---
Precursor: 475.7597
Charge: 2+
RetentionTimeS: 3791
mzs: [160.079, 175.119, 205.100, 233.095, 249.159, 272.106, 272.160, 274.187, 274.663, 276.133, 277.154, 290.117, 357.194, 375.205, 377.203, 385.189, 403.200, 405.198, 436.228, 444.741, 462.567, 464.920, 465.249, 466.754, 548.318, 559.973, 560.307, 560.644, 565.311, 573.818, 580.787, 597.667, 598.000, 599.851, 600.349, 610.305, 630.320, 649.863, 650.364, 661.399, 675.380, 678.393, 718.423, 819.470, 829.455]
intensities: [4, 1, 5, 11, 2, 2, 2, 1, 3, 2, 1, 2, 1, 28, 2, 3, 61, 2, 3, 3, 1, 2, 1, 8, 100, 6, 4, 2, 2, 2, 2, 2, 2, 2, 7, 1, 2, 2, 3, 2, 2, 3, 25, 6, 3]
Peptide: MTGIPLYR
Confidence: secure, 99%
Chemical formula: C43H71N11O11S; Mass error: -0.7 ppm; Explained intensity: 79%; Bond coverage: 5 of 7; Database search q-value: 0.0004; Observed mass: 949.505 Da; Stretches of unproven order: P5-Y7
Assignments: y4+ = 548.318 | b4+ = 403.200 | a4+ = 375.205 | y6+ = 718.423 | b2+ = 233.095 | prec-H2O++ = 466.754 | y7+ = 819.470 | a2+ = 205.100 | y4++ = 274.663 | b4-H2O+ = 385.189 | b3+ = 290.117 | internal TGI = 272.160 | b3-H2O+ = 272.106 | y5+ = 661.399 | internal LY-CO = 249.159 | internal LY = 277.154 | y1+ = 175.119

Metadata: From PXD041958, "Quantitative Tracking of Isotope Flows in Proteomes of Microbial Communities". The study develops a proteomic stable isotope probing method that identifies and quantifies 15N incorporation into thousands of proteins from microbial community samples. It was validated with acid mine drainage biofilm standards of known 15N enrichment and then used to follow 15N flow from established into regrowing biofilms over time. These runs are repeat injections of one dynamic SIP sample at the first time point. Sample conditions: organism: acid mine drainage microbial community; material: biofilm; time: time point 0; setting: laboratory bioreactor, 40 °C, aerobic. Digestion enzyme: trypsin. Acquired on LTQ Orbitrap Velos with CID.